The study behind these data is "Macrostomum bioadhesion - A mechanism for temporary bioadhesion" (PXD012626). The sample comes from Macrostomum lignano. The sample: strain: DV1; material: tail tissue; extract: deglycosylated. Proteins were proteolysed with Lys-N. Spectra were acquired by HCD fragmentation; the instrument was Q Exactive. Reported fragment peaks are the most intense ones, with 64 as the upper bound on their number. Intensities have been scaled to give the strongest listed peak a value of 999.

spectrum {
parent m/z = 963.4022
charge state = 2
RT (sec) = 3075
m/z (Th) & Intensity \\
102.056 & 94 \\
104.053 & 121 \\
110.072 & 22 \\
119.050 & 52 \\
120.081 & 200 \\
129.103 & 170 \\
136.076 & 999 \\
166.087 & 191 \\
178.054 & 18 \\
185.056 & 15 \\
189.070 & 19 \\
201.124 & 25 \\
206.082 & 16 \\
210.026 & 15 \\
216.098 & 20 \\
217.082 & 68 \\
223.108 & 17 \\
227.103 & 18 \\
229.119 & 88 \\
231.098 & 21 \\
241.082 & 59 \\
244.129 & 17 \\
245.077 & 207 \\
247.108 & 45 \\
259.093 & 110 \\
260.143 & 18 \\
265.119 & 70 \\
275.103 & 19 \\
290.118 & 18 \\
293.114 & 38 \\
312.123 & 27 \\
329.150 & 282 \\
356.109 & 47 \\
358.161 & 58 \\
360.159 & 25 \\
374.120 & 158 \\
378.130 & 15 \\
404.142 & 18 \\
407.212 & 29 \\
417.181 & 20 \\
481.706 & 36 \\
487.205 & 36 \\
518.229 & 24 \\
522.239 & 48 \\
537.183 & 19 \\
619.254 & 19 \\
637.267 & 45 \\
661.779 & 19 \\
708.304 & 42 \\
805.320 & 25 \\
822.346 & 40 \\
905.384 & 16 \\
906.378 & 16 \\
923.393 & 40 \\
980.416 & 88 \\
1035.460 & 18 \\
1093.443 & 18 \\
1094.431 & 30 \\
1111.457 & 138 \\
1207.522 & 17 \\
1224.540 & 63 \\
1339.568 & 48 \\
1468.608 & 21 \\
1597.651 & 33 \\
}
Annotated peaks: y1 +F (166.087); y2 +Y (329.150); b2 +KM (260.143); b3 +F (407.212); b4 +D (522.239); b5 +D (637.267); b6 +A (708.304); b7 +N (822.346); b8 +T (923.393); b9 +G (980.416); b10 +M (1111.457); b11 +L (1224.540); b12 +D (1339.568); b13 +E (1468.608); b14 +E (1597.651); b5-H2O (619.254); b7-NH3 (805.320); b8-H2O (905.384); b9-H2O²⁺ (481.706); b10-H2O (1093.443); b10-NH3 (1094.431); b11-NH3 (1207.522); b12-NH3²⁺ (661.779); int. GM (189.070); int. LD-CO (201.124); int. NT (216.098); int. DE-CO (217.082); int. LD (229.119); int. EE-CO (231.098); int. EE-H2O (241.082); int. DE (245.077); int. EE (259.093); int. EY-CO (265.119); int. EY-H2O (275.103); int. TGM (290.118); int. EY (293.114); int. DEE-H2O (356.109); int. LDE (358.161); int. MLD (360.159); int. DEE (374.120); int. FDD (378.130); int. GMLD (417.181); int. LDEE (487.205); int. DEEY (537.183); immonium E (102.056); immonium M (104.053); immonium F (120.081); immonium Y (136.076)
Putative IDs: {"KMFDDANTGMLDEEYF": "99%"}
Molecular formula: C84H120N18O30S2
Monoisotopic mass: 1924.7859 Da
Error: +2.0 ppm
Cleavages seen: 14 of 15
Stretches of unproven order: K1-M2